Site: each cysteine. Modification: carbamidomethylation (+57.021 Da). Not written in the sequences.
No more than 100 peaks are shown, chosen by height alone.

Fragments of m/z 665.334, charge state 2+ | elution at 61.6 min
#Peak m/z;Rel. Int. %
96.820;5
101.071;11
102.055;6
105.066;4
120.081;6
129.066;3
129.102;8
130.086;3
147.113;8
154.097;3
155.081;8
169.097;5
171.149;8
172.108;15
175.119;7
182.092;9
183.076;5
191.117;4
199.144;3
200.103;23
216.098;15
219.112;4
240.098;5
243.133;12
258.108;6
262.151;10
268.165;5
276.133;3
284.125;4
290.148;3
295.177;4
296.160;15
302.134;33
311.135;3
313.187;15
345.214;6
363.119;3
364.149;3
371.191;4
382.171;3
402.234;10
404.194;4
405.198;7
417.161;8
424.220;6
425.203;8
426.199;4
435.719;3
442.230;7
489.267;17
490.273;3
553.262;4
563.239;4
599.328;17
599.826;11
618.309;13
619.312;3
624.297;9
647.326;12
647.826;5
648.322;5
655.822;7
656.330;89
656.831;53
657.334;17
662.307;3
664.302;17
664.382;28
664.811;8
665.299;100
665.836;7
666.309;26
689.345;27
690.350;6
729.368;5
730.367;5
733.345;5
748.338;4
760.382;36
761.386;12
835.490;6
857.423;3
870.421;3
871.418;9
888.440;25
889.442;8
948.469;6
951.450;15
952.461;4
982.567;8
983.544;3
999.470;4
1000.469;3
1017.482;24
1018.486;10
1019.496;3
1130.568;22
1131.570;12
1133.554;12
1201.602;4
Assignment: QALEQAAESGPTK
Confidence: 0.99
Modifications: none | Molecular formula: C55H92N16O22 | Calculated mass: 1328.6572 Da | Matched intensity: 55% | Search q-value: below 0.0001 | Order not fixed by the main ion series: P11-T12
Fragment matches: 101.071 (a1); 102.055 (Imm-E); 129.102 (y1-H2O); 130.086 (y1-NH3); 147.113 (y1); 155.081 (int. GP); 172.108 (a2); 182.092 (b2-H2O); 183.076 (b2-NH3); 200.103 (b2); 240.098 (int. EQ-H2O); 243.133 (int. LE); 258.108 (int. EQ); 295.177 (b3-H2O); 296.160 (b3-NH3); 313.187 (b3); 345.214 (y3); 371.191 (int. LEQ); 402.234 (y4); 424.220 (b4-H2O); 425.203 (b4-NH3); 435.719 (y9-H2O++); 442.230 (b4); 489.267 (y5); 490.273 (y5 13C); 553.262 (b5-NH3); 618.309 (y6); 619.312 (y6 13C); 624.297 (b6-NH3); 656.330 (prec-H2O++); 656.831 (prec-H2O++ 13C); 657.334 (prec-H2O++ 13C2); 689.345 (y7); 690.350 (y7 13C); 760.382 (y8); 761.386 (y8 13C); 871.418 (y9-NH3); 888.440 (y9); 889.442 (y9 13C); 999.470 (y10-H2O); 1000.469 (y10-H2O 13C); 1017.482 (y10); 1018.486 (y10 13C); 1019.496 (y10 13C2); 1130.568 (y11); 1131.570 (y11 13C); 1201.602 (y12)

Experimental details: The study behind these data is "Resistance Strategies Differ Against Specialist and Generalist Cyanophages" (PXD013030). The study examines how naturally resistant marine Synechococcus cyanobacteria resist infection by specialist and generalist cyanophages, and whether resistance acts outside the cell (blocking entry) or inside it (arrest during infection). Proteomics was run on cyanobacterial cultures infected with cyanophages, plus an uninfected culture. Recorded for this sample: organism: Synechococcus; treatment: cyanophage infection. For digestion, trypsin was used. Instrument: Q Exactive, HCD.